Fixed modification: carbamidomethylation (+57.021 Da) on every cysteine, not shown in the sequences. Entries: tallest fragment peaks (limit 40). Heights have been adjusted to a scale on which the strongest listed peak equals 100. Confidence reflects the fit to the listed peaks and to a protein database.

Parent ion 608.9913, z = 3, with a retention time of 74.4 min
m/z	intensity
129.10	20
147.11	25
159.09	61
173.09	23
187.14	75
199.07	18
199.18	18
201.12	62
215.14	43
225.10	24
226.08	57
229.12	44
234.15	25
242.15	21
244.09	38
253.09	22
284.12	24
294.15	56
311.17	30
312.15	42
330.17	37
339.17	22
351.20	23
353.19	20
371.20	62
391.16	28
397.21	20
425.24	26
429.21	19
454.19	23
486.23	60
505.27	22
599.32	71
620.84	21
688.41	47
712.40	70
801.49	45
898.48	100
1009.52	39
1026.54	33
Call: ENIDITLQWLIDHSK, confident, 99%
PTMs: none | Formula: C82H129N21O26 | Calculated monoisotopic mass: 1823.9418 Da | Explained intensity: 74% | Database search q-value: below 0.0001 | Residues whose order the peaks leave open: E1-N2, I3-I5, T6-L7
Assigned peaks:
y1-H2O	129.10
y1	147.11
W immonium	159.09
int. IT-CO	187.14
int. ID-CO	201.12
int. IT	215.14
int. HS	225.10
b2-H2O	226.08
int. ID	229.12
y2	234.15
int. LQ	242.15
b2	244.09
int. DH	253.09
int. DIT-H2O	312.15
int. DIT	330.17
b3-H2O	339.17
y3-H2O	353.19
y3	371.20
b4-H2O	454.19
y4	486.23
y5	599.32
y10++	620.84
y6	712.40
y7	898.48
y8-NH3	1009.52
y8	1026.54

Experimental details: Enzyme: trypsin. Fragmentation type: HCD.